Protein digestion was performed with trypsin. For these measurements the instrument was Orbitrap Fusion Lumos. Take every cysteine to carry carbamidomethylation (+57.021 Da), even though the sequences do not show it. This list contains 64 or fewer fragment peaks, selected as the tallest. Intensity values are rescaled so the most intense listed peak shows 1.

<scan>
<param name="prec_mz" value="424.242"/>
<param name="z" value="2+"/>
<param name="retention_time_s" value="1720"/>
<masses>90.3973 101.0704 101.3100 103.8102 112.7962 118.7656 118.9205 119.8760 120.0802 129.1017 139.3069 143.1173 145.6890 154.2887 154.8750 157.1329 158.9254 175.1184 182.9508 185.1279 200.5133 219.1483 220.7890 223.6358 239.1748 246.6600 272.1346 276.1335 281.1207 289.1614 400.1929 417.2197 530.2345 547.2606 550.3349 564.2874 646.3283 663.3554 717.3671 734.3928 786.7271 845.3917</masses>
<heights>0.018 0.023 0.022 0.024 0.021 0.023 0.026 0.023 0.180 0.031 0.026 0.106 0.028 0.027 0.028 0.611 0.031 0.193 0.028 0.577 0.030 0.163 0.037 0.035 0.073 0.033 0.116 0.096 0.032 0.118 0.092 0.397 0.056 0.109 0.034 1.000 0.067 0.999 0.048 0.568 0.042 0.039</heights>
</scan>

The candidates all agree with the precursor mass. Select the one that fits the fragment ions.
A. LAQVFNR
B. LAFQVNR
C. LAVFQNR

C, sequence LAVFQNR. b and y ions that find a matching peak: 5 for A, 5 for B and 7 for C.

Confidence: very strong, 99%
Marked peaks: 175.12: y1, 289.16: y2, 417.22: y3, 564.29: y4, 663.36: y5, 734.39: y6, 185.13: b2, 272.13: y2-NH3, 400.19: y3-NH3, 547.26: y4-NH3, 646.33: y5-NH3, 717.37: y6-NH3, 157.13: a2, 276.13: int FQ, 101.07: Imm-Q, 120.08: Imm-F